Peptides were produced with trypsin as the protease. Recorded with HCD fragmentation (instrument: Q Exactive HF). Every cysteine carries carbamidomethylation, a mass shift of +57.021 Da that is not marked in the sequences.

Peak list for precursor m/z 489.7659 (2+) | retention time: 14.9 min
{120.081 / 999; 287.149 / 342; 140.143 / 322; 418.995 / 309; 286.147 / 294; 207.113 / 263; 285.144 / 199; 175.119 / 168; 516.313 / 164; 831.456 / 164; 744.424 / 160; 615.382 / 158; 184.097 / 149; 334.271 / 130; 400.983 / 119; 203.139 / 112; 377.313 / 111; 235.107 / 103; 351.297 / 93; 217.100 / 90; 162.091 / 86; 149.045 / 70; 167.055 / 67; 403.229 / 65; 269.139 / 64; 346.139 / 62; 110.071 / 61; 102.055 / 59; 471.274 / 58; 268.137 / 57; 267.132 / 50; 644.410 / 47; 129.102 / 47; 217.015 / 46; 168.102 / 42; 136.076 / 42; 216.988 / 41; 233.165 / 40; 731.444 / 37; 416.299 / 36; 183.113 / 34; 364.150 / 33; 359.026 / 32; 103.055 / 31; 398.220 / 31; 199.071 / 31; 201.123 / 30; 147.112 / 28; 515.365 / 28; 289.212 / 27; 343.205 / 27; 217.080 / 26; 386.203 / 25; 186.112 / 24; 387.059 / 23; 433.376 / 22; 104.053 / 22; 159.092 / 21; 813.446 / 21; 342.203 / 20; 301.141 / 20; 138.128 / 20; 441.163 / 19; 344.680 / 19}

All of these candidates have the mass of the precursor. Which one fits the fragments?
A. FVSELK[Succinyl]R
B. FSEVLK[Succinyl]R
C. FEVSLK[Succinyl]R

B (FSEVLK[Succinyl]R). Matched b and y ions stand at 4 for A, 8 for B and 4 for C.

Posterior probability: 99%
Peak annotations: imm F 120.081, a2 207.113, y1 175.119, y3 516.313, y6 831.456, y5 744.424, y4 615.382, b2 235.107, b2-H2O 217.100, y2 403.229, b3-H2O 346.139, imm E 102.055, b3 364.150, internal SE-H2O 199.071, internal SE 217.080, y2-NH3 386.203, y6-H2O 813.446, internal LK[Succinyl] 342.203